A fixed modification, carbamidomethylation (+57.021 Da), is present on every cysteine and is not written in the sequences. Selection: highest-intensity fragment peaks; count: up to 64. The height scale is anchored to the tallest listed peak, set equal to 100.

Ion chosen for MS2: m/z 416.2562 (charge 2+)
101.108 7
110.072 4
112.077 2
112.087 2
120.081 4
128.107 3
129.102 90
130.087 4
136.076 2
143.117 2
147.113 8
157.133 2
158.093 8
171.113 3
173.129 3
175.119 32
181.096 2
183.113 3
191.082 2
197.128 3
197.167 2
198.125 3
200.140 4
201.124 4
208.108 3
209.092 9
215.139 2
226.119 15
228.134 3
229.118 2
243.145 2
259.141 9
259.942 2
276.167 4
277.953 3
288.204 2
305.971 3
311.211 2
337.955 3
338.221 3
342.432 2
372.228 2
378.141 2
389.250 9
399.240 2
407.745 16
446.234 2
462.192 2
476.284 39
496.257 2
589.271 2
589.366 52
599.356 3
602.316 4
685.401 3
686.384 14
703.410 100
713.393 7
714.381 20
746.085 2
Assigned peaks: 175.119 -> y1 +R, 276.167 -> y2 +T, 389.250 -> y3 +L, 476.284 -> y4 +S, 589.366 -> y5 +L, 703.410 -> y6 +N, 243.145 -> b2 +KN, 158.093 -> y1-NH3, 259.141 -> y2-NH3, 372.228 -> y3-NH3, 685.401 -> y6-H2O, 686.384 -> y6-NH3, 226.119 -> b2-NH3, 338.221 -> b3-H2O, 101.108 -> a1, 407.745 -> parent-NH3^2, 173.129 -> LS-CO internal, 183.113 -> LS-H2O internal, 197.128 -> LT-H2O internal, 200.140 -> NL-CO internal, 201.124 -> LS internal, 215.139 -> LT internal, 228.134 -> NL internal, 112.087 -> Imm-R-NH3
Possible identities:
1) KNLSLTR (0.99)
Elemental formula: C35H66N12O11 | Mass error: +0.5 ppm | Explained intensity: 62% | Cleavages seen: 6 of 6 | Species: Homo sapiens | Neutral mass: 830.498 Da | Order not shown by the fragments: none

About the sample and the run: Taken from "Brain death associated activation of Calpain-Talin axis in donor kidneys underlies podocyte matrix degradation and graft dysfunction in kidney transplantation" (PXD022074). In terms of species, the sample is from Homo sapiens. Sample conditions: run type: fraction series; material: kidney cortex biopsy, pooled; fraction: gel slice 11. Digestion protease: trypsin. Instrument of acquisition: Q Exactive HF.